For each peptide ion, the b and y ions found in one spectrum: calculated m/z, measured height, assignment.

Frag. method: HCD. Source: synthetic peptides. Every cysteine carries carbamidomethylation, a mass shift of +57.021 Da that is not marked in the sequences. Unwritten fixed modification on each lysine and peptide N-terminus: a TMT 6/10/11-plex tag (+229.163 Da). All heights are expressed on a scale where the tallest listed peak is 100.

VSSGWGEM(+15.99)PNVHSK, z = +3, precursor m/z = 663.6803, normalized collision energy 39
300.687	31	y3++
329.239	18	b1
350.221	6	y4++
376.276	41	y1
407.243	4	y5++
416.271	9	b2
455.769	23	y6++
463.308	100	y2
503.303	9	b3
529.287	1	y7++
560.324	30	b4
600.367	64	y3
699.435	14	y4
746.403	24	b5
803.425	28	b6
813.478	7	y5
910.531	15	y6
932.468	44	b7
1079.503	8	b8

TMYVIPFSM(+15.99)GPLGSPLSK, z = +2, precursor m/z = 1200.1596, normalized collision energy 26
331.218	3	b1
376.276	5	y1
462.258	5	b2
463.308	6	y2
625.322	9	b3
673.445	18	y4
724.390	35	b4
760.477	5	y5
781.926	11	y13++
817.498	6	y6
837.474	100	b5
838.468	26	y14++
1027.635	5	y8
1081.595	5	b7
1084.656	11	y9
1318.724	3	y11
1562.845	20	y13
1675.929	3	y14
1726.875	2	b14

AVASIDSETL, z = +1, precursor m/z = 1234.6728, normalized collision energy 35
233.150	3	y2
301.207	100	b1
400.276	88	b2
471.313	69	b3
558.345	73	b4
671.429	11	b5
786.456	38	b6
873.488	8	b7
1002.531	4	b8

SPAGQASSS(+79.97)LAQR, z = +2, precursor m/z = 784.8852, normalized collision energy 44
175.119	100	y1
303.178	19	y2
317.202	92	b1
374.215	21	y3
485.292	33	b3
487.299	19	y4
542.314	27	b4
670.372	52	b5
741.409	28	b6
828.441	30	b7

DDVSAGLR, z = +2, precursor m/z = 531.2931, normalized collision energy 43
175.119	100	y1
288.203	4	y2
345.197	21	b1
416.262	7	y4
460.224	68	b2
503.294	11	y5
559.292	22	b3
602.362	82	y6
646.325	34	b4
717.389	39	y7
774.383	50	b6
887.467	10	b7

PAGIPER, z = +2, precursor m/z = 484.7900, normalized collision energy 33
175.119	100	y1
304.162	2	y2
398.260	8	b2
401.214	12	y3
455.282	26	b3
514.298	3	y4
568.366	74	b4
571.320	9	y5
642.357	8	y6
665.418	2	b5
794.461	44	b6

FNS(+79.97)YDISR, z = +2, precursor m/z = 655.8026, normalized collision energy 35
175.119	46	y1
262.151	15	y2
375.235	100	y3
377.239	21	b1
490.262	7	y4
491.282	14	b2
653.325	16	y5
936.370	8	b5

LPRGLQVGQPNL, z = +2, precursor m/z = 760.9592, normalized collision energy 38
132.102	2	y1
246.145	48	y2
343.198	96	y3
343.254	52	b1
440.307	1	b2
447.790	24	b6++
497.324	9	b7++
525.835	34	b8++
589.864	100	b9++
596.408	7	b3
638.390	10	b10++
653.430	2	b4
695.412	22	b11++
766.514	5	b5
894.572	12	b6
993.641	8	b7
1050.662	27	b8
1178.721	55	b9

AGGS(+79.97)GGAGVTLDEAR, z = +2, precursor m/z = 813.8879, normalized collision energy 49
175.119	100	y1
246.156	81	y2
301.207	34	b1
358.229	22	b2
375.199	59	y3
415.250	14	b3
490.226	5	y4
603.310	3	y5
696.292	2	b6
704.357	2	y6
824.350	2	b8
860.447	2	y8
1045.527	1	y11

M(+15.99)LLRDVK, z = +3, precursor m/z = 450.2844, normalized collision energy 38
238.176	2	y2++
373.740	10	y4++
376.276	100	y1
377.206	14	b1
380.241	2	b4++
430.282	21	y5++
437.755	5	b5++
475.344	51	y2
486.824	35	y6++
490.290	16	b2
590.371	38	y3
603.374	3	b3

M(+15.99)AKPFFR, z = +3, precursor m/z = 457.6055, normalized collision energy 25
175.119	100	y1
322.187	7	y2
377.206	8	b1
403.254	93	b3++
462.287	16	y5++
497.805	82	y6++
525.315	100	b5++
566.309	23	y4
598.849	90	b6++

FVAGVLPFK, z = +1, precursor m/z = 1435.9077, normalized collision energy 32
376.276	17	y1
377.239	12	b1
476.307	15	b2
523.344	2	y2
547.344	13	b3
604.366	32	b4
620.397	100	y3
703.434	71	b5
733.481	33	y4
816.518	72	b6
832.549	3	y5
889.571	12	y6
913.571	1	b7
960.608	10	y7
1059.676	6	y8
1060.639	5	b8

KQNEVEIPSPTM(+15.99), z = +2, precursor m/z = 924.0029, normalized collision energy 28
166.053	9	y1
267.101	8	y2
364.154	100	y3
451.186	7	y4
548.238	95	y5
587.428	4	b1
593.845	41	b6++
650.387	48	b7++
661.323	8	y6
698.914	7	b8++
715.487	2	b2
742.430	18	b9++
829.530	2	b3
841.480	7	b11++
958.572	5	b4
1057.641	7	b5
1186.683	28	b6
1299.767	48	b7
1483.852	8	b9